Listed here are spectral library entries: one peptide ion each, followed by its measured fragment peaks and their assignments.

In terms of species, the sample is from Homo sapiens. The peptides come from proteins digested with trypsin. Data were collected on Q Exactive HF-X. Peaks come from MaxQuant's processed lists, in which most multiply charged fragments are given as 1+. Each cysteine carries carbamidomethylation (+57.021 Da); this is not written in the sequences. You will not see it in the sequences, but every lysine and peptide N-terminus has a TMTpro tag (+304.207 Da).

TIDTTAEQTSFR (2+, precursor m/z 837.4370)
-----
> 112.087 3 R-17 immonium
> 158.093 4 y1-17
> 175.119 28 y1
> 230.170 11
> 233.180 3
> 305.214 8 intact tag
> 323.225 3
> 362.236 3
> 378.268 3 a1
> 404.283 3
> 406.262 11 b1
> 451.321 5
> 534.322 5
> 633.391 3
> 634.371 7 b3
> 638.326 9 y5
> 734.436 6
> 815.495 3
> 828.433 3 p-18^2+
> 833.507 3
> 907.506 3 b6
> 996.473 4
> 1036.549 3 b7
> 1040.499 29 y9
> 1140.554 3
> 1155.529 6 y10
> 1268.613 9 y11
> 1369.660 5
> 1441.692 4
> 1444.702 6
> 1451.683 3
> 1456.701 3
> 1468.705 8
> 1473.719 11
> 1495.709 15
> 1499.723 20
> 1512.730 71
> 1517.745 100
> 1544.731 9
> 1673.864 50 p
-----
Reliability: secure

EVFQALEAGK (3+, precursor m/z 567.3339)
-----
> 110.072 34
> 120.081 81 F immonium
> 136.076 4
> 155.082 5
> 157.134 10 int(AL-28)
> 165.102 5
> 183.077 5
> 185.129 7 int(AL)
> 200.103 4 int(QA)
> 215.139 7 int(LE-28)
> 226.164 4 y1^2+
> 230.171 10
> 233.180 4
> 243.134 8 int(LE)
> 254.674 5 y2^2+
> 276.135 16 int(FQ)
> 305.214 8 intact tag
> 323.225 5
> 388.288 4
> 406.263 6 a1
> 434.258 27 b1
> 451.321 27 y1
> 505.331 4 a2
> 508.343 62 y2
> 533.327 100 b2
> 564.405 8
> 579.380 46 y3
> 635.443 8
> 652.401 5 a3
> 680.395 87 b3
> 690.412 6 y4-18
> 697.422 15
> 708.422 25 y4
> 780.458 5 a4
> 781.442 10
> 808.454 64 b4
> 821.506 6 y5
> 851.495 6 a5
> 879.491 69 b5
> 928.512 8
-----
Reliability: secure

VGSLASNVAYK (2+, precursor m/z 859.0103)
-----
> 110.072 19
> 175.119 37
> 230.170 60
> 232.177 11
> 233.180 18
> 290.146 21
> 305.214 46 intact tag
> 323.225 20
> 376.288 36 a1
> 388.287 13
> 404.283 68 b1
> 405.173 10
> 451.321 84 y1
> 461.305 15 b2
> 548.337 41 b3
> 614.384 53 y2
> 633.426 17 a4
> 643.414 10 b4-18
> 661.421 44 b4
> 685.421 62 y3
> 732.457 43 b5
> 784.490 13 y4
> 819.491 26 b6
> 827.467 16
> 898.532 15 y5
> 933.533 54 b7
> 985.566 27 y6
> 1004.607 12 a8
> 1032.602 49 b8
> 1056.603 19 y7
> 1103.639 39 b9
> 1266.705 10 b10
> 1313.738 21 y10
> 1492.789 27
> 1543.873 10
> 1555.886 75
> 1560.768 14
> 1560.896 73
> 1716.899 14
> 1717.015 100 p
-----
Reliability: secure

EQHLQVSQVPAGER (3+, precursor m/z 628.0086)
-----
> 110.072 86 H immonium
> 158.093 4 y1-17
> 175.119 22 y1
> 200.140 4
> 216.098 5 int(SQ)
> 226.119 3 int(PAG)
> 230.171 5
> 242.150 6 int(LQ)
> 266.186 7
> 305.214 4 intact tag
> 315.166 4 int(QVS)
> 323.225 5
> 327.680 4
> 344.157 3 y3-17
> 355.161 6 int(PAGE)
> 434.258 18 b1
> 451.284 4
> 456.765 4
> 469.241 4
> 512.247 18 y5-17
> 529.274 43 y5
> 534.322 6 a2
> 562.317 76 b2
> 671.380 43 a3
> 699.375 100 b3
> 739.373 4 y7-17
> 756.401 10 y7
> 784.464 11 a4
> 812.460 30 b4
> 829.487 9
> 843.433 51 y8
> 940.518 36 b5
> 942.501 39 y9
> 1039.585 7 b6
> 1052.548 3 y10-18
> 1053.534 13 y10-17
> 1070.560 36 y10
> 1108.606 6 b7-18
> 1183.645 15 y11
> 1254.674 20 b8
-----
Reliability: secure